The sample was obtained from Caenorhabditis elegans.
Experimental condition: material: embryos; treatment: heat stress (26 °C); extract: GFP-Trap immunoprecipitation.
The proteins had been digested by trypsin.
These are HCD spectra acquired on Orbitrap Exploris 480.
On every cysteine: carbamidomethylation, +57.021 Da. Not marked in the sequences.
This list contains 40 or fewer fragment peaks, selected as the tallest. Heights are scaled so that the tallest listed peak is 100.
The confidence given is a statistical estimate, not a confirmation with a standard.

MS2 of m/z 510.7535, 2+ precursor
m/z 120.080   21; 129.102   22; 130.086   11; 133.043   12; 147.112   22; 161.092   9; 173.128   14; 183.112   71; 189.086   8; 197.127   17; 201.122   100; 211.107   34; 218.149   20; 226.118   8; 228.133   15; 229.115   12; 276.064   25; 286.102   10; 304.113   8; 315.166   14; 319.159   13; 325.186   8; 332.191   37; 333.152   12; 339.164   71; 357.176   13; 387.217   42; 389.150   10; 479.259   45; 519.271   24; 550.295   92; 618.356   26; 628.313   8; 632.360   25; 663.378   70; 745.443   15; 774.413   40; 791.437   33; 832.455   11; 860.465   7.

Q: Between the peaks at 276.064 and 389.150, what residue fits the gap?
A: The gap equals 113.086 and corresponds to leucine or isoleucine (L/I), which has a residue mass of 113.084.

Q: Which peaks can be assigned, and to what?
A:
m/z 276.06: b2
m/z 632.36: y6
m/z 519.27: y5
m/z 147.11: y1
m/z 129.10: y1-H2O
m/z 745.44: y7
m/z 319.16: y3
m/z 133.04: a1
m/z 130.09: y1-NH3
m/z 389.15: b3
m/z 860.47: y8

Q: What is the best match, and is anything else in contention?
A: CDIISIGDK
Estimated probability: 99%

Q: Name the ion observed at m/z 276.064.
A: m/z 276.064 corresponds to b2, i.e. the first 2 residues (CD), charge 1+.

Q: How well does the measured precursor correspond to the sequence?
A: The error is -3.2 ppm, given a calculated m/z of 510.7551.

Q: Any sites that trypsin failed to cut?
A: Count: 0.